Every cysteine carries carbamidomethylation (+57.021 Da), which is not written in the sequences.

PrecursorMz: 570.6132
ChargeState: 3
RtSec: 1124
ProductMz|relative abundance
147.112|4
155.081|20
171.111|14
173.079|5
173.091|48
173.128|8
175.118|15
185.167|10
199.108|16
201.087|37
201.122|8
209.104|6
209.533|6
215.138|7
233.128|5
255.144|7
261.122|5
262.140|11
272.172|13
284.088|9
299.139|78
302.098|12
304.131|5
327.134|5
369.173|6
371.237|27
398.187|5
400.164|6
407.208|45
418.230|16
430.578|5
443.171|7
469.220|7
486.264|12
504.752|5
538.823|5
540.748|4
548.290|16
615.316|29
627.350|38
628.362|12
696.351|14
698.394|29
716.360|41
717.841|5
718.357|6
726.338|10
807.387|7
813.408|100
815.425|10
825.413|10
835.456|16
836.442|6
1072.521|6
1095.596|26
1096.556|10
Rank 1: AEEGDIPYHAPQQVR - highly likely
Modified residues: none
Elemental formula: C74H112N22O25
Theoretical neutral mass: 1708.8169 Da
Mass error: +0.5 ppm
Share of listed intensity explained: 27%
Protein's organism: Homo sapiens
Observed mass: 1708.818 Da
Residues whose order the peaks leave open: A1-E2, E3-I6, P7-Y8, P11-V14
What each peak is: 173.091 (a2) | 175.118 (y1) | 201.087 (b2) | 284.088 (internal EGD-H2O) | 302.098 (internal EGD) | 418.230 (y7^2) | 469.220 (internal PYHA) | 548.290 (y9^2) | 627.350 (y5) | 698.394 (y6) | 835.456 (y7)
Likely interfering peptide: YYPTEDVPR (2+), giving 272.172 (y2) | 327.134 (b2) | 371.237 (y3) | 486.264 (y4) | 716.360 (y6) | 813.408 (y7)

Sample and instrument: Sample organism: Homo sapiens. Sample conditions: material: spermatozoa; clinical group: healthy normozoospermic fertile. Protein digestion was performed with trypsin. Recorded on Q Exactive HF.